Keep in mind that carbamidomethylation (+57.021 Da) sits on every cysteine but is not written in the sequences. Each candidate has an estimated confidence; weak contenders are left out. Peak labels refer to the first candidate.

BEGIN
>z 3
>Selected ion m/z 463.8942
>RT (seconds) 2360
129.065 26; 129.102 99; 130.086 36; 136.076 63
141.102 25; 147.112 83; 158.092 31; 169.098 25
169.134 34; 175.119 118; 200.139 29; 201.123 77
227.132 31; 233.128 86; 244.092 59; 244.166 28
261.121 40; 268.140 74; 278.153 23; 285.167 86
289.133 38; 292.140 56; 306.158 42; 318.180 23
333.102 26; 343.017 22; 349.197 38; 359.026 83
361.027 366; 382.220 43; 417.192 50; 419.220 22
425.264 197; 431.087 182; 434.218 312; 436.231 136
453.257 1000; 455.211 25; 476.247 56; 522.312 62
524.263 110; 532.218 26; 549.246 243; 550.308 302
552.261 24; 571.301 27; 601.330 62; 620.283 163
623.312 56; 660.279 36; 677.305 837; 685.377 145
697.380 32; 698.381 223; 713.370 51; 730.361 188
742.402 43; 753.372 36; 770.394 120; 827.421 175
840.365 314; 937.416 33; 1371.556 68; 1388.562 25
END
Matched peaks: 175.119 y1 | 306.158 y2 | 434.218 y3 | 549.246 y4 | 620.283 y5 | 677.305 y6 | 840.365 y7 | 937.416 y8 | 285.167 b2 | 382.220 b3 | 453.257 b4 | 227.132 b4 2+ | 550.308 b5 | 713.370 b6 | 770.394 b7 | 158.092 y1-NH3 | 289.133 y2-NH3 | 417.192 y3-NH3 | 532.218 y4-NH3 | 660.279 y6-NH3 | 268.140 b2-NH3 | 436.231 b4-NH3 | 753.372 b7-NH3 | 425.264 a4 | 522.312 a5 | 685.377 a6 | 742.402 a7 | 129.065 internal-GA | 141.102 internal-PA-CO | 169.098 internal-PA | 233.128 internal-PY-CO | 244.092 internal-DQ | 261.121 internal-PY | 136.076 imm. Y
Proposed peptides:
1. QRPAPYGADQMR	0.99
PTMs: none
Error: -0.8 ppm
Matched intensity: 68%
Protein match: Uncharacterized protein (g.33526, A0A1B6EZ02)
Position in protein: 56-67

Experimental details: Sample conditions: organism: Cuerna striata; material: spermatostyles (pooled from several males); extract: SDS-PAGE gel slice, in-gel tryptic digest; fraction: gel slice 2. Proteolysis: trypsin. Run on Orbitrap Fusion Lumos.